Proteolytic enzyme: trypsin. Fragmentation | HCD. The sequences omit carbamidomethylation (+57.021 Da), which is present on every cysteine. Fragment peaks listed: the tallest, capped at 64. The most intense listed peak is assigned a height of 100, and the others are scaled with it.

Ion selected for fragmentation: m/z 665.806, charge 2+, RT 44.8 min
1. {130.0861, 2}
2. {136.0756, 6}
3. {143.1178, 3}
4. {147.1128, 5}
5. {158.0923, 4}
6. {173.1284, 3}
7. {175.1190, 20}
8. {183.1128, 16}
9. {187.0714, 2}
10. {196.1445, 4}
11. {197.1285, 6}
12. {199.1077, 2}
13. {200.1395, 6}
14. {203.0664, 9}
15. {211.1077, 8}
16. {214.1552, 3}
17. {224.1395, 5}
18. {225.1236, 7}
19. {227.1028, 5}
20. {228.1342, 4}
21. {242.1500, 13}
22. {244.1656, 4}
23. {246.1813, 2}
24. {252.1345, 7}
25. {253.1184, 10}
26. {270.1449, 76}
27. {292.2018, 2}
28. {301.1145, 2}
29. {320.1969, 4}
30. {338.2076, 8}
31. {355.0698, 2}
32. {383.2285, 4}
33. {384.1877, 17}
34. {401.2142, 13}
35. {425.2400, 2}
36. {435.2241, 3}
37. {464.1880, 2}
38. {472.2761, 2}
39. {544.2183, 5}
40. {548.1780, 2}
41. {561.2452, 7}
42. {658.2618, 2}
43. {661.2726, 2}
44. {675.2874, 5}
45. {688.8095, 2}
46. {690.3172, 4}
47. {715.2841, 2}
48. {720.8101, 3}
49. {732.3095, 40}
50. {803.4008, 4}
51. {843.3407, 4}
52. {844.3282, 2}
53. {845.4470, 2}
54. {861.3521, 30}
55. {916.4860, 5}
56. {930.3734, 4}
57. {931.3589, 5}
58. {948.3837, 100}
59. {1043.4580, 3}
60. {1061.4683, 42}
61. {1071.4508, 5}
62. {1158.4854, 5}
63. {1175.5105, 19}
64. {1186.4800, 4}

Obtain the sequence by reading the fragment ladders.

Charge 2+ and m/z 665.806 put the neutral mass of the precursor at 1329.597 Da.

y series, read from the C-terminus, beginning at water plus a proton (19.018):
y1 175.1190: +156.1012 = R
y3 401.2142: +226.0952 = a gap consistent with E + P
y4 561.2452: +160.0310 = C(+57.02)
y5 675.2874: +114.0422 = N
y6 732.3095: +57.0221 = G
y7 861.3521: +129.0426 = E
y8 948.3837: +87.0316 = S
y9 1061.4683: +113.0846 = L/I
y10 1175.5105: +114.0422 = N
Going from the last y ion to the whole peptide (MH+): 155.09 = L/I with the terminal +42.01

In the b series, reading runs from the N-terminus and begins at a proton (1.007):
b? 270.1449: +269.1376 = a gap, left open
b? 383.2285: +113.0836 = L/I

Partial sequence: [Acetyl]-LNLSEGNC(226.0952 Da)R. Each L may be isoleucine.

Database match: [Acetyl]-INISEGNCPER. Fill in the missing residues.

226.0952: PE, 226.095 by calculation
The peptide's calculated mass is 1329.598 Da.

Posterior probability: 0.99
Assigned peaks:
158.0923  y1-NH3
175.1190  y1
187.0714  EG internal
199.1077  PE-CO internal
200.1395  NI-CO internal
227.1028  PE internal
228.1342  NI internal
242.1500  a2
252.1345  b2-H2O
253.1184  b2-NH3
270.1449  b2
301.1145  EGN internal
383.2285  b3
384.1877  y3-NH3
401.2142  y3
544.2183  y4-NH3
561.2452  y4
658.2618  y5-NH3
675.2874  y5
715.2841  y6-NH3
732.3095  y6
843.3407  y7-H2O
844.3282  y7-NH3
861.3521  y7
930.3734  y8-H2O
931.3589  y8-NH3
948.3837  y8
1043.4580  y9-H2O
1061.4683  y9
1158.4854  y10-NH3
1175.5105  y10